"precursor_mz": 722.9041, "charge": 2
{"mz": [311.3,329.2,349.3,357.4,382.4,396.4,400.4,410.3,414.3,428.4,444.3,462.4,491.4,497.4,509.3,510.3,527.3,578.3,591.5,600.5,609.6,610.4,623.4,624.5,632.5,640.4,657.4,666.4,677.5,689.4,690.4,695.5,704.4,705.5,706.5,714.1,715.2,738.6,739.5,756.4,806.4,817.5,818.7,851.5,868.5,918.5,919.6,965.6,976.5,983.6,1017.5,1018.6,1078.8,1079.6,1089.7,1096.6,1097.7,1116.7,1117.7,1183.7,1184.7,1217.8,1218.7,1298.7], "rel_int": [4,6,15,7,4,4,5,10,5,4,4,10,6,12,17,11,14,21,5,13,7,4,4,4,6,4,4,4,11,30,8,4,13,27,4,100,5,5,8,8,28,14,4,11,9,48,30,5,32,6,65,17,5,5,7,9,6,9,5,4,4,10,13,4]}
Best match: INTVVTQGGILSDK (confidence 0.99)
Mods: none
Formula: C62H109N17O22
Precursor error: +0.2 ppm
Share of listed intensity explained: 65%
Annotated peaks:
parent-H2O²⁺	714.1
y10	1017.5
y9	918.5
y7	689.4
y9 isotope	919.6
y10 isotope	1018.6
b5-H2O or y10²⁺	509.3
y3	349.3
b5	527.3
y8	817.5
a6 or y12-H2O²⁺	600.5
y4	462.4
b4-H2O	410.3
y12	1217.8
y11	1116.7
b11	1096.6
b7	756.4
y7 isotope	690.4
b7-NH3	739.5
y6	632.5
b3	329.2
b11 isotope	1097.7
b10	983.6
b7-H2O	738.6
b11-NH3	1079.6
y11 isotope	1117.7
b11-H2O	1078.8
b10-H2O	965.6
b4	428.4
b3-H2O	311.3
b13	1298.7
y4-H2O	444.3
b12	1183.7
y13²⁺	666.4

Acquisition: Species in the dataset: Bathymodiolus thermophilus and Bathymodiolus azoricus. The sample: material: gill tissue. Proteolytic enzyme: trypsin. MS2 resolution: low (0.5 m/z tolerance).